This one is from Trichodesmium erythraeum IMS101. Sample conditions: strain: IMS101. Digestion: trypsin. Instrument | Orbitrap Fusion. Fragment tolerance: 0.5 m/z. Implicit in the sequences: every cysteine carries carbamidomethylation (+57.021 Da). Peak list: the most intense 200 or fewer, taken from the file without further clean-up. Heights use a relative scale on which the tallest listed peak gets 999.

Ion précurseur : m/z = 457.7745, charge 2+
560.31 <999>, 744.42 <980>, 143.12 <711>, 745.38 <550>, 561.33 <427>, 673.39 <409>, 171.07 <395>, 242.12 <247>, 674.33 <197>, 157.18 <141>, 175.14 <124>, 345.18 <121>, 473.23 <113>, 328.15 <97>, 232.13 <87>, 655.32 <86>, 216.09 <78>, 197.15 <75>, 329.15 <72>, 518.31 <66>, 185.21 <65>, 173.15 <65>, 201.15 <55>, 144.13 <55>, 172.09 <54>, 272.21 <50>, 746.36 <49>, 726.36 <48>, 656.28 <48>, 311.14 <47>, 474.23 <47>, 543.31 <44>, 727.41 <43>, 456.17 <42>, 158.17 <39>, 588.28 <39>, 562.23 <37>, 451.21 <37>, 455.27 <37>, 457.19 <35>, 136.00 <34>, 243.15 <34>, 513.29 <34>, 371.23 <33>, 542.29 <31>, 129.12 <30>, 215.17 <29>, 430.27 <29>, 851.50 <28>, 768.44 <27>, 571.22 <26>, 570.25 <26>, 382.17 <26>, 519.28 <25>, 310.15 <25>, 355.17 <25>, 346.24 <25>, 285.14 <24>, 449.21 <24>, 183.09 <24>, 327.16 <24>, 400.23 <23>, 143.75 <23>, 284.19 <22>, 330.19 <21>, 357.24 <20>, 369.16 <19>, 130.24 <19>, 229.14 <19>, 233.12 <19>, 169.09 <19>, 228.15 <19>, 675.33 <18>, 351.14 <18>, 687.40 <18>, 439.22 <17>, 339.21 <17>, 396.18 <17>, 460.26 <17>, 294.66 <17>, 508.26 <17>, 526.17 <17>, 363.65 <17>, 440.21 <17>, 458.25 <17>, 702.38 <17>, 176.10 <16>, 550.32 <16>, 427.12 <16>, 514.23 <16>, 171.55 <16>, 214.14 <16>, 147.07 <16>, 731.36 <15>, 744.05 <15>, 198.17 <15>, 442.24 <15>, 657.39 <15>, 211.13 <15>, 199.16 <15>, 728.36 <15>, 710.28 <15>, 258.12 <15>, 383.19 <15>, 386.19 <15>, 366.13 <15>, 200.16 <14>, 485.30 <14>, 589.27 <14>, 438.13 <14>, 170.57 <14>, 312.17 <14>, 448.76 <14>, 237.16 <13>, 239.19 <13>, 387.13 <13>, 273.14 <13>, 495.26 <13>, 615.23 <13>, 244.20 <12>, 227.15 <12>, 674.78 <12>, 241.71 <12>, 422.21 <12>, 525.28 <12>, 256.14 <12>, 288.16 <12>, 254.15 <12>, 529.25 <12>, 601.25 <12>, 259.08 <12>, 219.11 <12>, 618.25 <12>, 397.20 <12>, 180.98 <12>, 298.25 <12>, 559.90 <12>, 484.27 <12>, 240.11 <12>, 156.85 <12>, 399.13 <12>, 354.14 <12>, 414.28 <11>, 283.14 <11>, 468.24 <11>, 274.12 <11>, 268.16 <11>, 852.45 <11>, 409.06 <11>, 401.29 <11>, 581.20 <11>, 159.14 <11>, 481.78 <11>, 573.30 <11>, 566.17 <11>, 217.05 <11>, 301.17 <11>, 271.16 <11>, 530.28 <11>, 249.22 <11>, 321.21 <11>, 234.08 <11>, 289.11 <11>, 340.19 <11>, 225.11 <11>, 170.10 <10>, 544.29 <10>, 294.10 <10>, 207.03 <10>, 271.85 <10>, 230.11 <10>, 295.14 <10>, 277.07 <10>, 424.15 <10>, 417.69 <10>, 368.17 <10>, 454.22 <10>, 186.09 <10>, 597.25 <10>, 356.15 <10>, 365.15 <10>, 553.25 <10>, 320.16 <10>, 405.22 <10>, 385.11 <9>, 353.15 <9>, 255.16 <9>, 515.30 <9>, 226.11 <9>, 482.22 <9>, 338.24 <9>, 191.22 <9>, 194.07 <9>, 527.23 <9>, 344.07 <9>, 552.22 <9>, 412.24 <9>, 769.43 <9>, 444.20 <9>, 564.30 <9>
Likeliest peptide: GIALSQIGR [secure, 99%]
Mods: none | Formula: C39H71N13O12 | Calculated mass: 913.5345 Da | Precursor error: -0.1 ppm | Matched intensity: 64% | Backbone bonds with an ion: 7 of 8 | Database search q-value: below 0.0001 | Source protein: Tetratricopeptide TPR_2 (Tery_3314, Q10ZA6) | Location: 88-96 | Order not fixed by the main ion series: G1-I2
Fragment matches:
* 560.31 = y5+
* 744.42 = y7+
* 143.12 = a2+
* 745.38 = y7+ isotope
* 561.33 = y5+ isotope
* 673.39 = y6+
* 171.07 = b2+
* 242.12 = b3+
* 674.33 = y6+ isotope
* 157.18 = y1-H2O+
* 175.14 = y1+
* 345.18 = y3+
* 473.23 = y4+
* 328.15 = y3-NH3+ or y6-H2O++
* 232.13 = y2+
* 655.32 = y6-H2O+ or a7+
* 726.36 = y7-H2O+
* 474.23 = y4+ isotope
* 543.31 = y5-NH3+
* 455.27 = y4-H2O+
* 215.17 = y2-NH3+
* 570.25 = b6+
* 355.17 = b4+
* 544.29 = y5-NH3+ isotope